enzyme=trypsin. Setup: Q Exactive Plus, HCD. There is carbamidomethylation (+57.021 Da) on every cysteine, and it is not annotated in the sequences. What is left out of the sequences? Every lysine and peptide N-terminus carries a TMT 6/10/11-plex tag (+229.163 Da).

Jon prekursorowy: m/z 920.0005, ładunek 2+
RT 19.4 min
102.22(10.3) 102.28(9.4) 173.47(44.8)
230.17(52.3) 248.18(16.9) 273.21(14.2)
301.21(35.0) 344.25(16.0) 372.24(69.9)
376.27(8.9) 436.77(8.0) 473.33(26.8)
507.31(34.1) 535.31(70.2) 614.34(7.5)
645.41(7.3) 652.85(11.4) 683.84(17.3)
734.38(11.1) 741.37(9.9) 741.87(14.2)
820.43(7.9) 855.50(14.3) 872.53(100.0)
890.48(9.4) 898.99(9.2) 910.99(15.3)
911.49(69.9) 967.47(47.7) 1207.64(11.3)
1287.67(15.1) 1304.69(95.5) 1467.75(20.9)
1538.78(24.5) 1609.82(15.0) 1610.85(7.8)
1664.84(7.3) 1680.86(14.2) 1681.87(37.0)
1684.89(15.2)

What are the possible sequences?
{"AAYPGYDGWRPK": 0.99}

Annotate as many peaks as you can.
376.27 y1 +K | 473.33 y2 +P | 872.53 y5 +GWR | 1207.64 y8 +GYD | 1304.69 y9 +P | 652.85 y9++ | 1467.75 y10 +Y | 734.38 y10++ | 1538.78 y11 +A | 301.21 b1 +A | 372.24 b2 +A | 535.31 b3 +Y | 967.47 b7 | 683.84 b10++ +GWR | 855.50 y5-NH3 | 1287.67 y9-NH3 | 273.21 a1 | 344.25 a2 | 507.31 a3 | 910.99 precursor-H2O++ | 911.49 precursor-NH3++ | 230.17 tag ion

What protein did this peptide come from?
Carboxylic ester hydrolase (CTHT_0019650, G0S349, Chaetomium thermophilum), residues 203 to 214.

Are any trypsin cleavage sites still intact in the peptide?
There are none.